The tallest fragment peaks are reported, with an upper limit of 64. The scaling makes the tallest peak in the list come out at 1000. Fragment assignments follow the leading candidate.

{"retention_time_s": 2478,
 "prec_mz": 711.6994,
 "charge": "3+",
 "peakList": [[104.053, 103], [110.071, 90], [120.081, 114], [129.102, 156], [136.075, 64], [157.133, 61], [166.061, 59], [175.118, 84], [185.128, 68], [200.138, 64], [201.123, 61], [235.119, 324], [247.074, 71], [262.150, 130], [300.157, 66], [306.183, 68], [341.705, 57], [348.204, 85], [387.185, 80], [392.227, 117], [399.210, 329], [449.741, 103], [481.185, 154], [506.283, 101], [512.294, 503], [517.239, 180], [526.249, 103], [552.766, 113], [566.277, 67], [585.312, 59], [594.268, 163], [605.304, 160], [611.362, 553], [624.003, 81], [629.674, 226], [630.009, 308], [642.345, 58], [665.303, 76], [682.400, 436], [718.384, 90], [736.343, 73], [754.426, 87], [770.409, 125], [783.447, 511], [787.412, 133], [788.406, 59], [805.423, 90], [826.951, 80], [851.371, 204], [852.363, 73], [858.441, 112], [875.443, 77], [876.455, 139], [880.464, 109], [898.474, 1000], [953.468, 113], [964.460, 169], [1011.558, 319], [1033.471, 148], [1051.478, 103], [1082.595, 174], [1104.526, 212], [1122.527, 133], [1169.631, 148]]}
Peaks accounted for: 1169.631 [y11], 585.312 [y11^2+], 665.303 [b6], 851.371 [b8], 964.460 [b9], 129.102 [y1-H2O], 387.185 [y4-NH3], 858.441 [y16-NH3^2+], 136.075 [immonium Y]
Peptide call: ASEITYGELPEAQRALAEGK (confidence 60%)
Measured neutral mass: 2132.076 Da

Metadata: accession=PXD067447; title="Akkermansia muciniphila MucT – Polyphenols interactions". organism=Akkermansia muciniphila ATCC BAA-835. Sample conditions: strain: MucT (ATCC BAA-835); material: cells; medium: basal medium; treatment: vehicle control; time: 12 h. The peptides come from proteins digested with trypsin. Spectra were recorded on Orbitrap Exploris 480 using HCD fragmentation.